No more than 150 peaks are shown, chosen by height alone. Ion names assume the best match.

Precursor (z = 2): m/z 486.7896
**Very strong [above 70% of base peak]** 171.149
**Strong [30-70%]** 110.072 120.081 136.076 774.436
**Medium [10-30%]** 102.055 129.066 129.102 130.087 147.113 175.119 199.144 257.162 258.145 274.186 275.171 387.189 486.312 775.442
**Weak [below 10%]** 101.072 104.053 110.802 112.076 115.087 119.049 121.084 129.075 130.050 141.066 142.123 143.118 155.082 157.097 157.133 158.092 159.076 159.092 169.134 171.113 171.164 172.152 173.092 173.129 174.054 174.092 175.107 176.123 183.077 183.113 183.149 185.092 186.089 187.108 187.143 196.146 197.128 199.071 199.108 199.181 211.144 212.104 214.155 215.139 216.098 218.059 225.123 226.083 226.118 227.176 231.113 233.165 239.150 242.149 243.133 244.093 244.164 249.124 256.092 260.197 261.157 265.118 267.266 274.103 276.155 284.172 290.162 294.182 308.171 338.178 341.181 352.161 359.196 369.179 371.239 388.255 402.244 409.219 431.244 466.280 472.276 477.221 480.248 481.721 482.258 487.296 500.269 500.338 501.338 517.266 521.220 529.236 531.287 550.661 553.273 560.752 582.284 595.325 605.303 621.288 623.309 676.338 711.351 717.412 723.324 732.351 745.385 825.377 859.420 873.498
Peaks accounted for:
147.113  y(1) +K
275.171  y(2) +Q
388.255  y(3) +I
501.338  y(4) +L
717.412  y(6) +SE
774.436  y(7) +G
873.498  y(8) +V
199.144  b(2) +VV
129.102  y(1)-H2O
130.087  y(1)-NH3
257.162  y(2)-H2O
258.145  y(2)-NH3
171.149  a(2)
256.092  int. GSE-H2O
274.103  int. GSE
387.189  int. GSEL
101.072  Q immonium
102.055  E immonium
172.152  a(2) M+1
775.442  y(7) M+1
Matches:
1. VVGSELIQK (confidence 0.99)
Chemical formula: C43H77N11O14 | Calculated mass: 971.5651 Da | Species: Homo sapiens | Stretches of unproven order: S4-E5

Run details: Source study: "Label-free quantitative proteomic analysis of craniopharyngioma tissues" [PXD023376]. Biological source: Homo sapiens. Sample details: material: tumor tissue; clinical group: adamantinomatous craniopharyngioma. Proteins were proteolysed with trypsin. Instrument: Q Exactive Plus, HCD.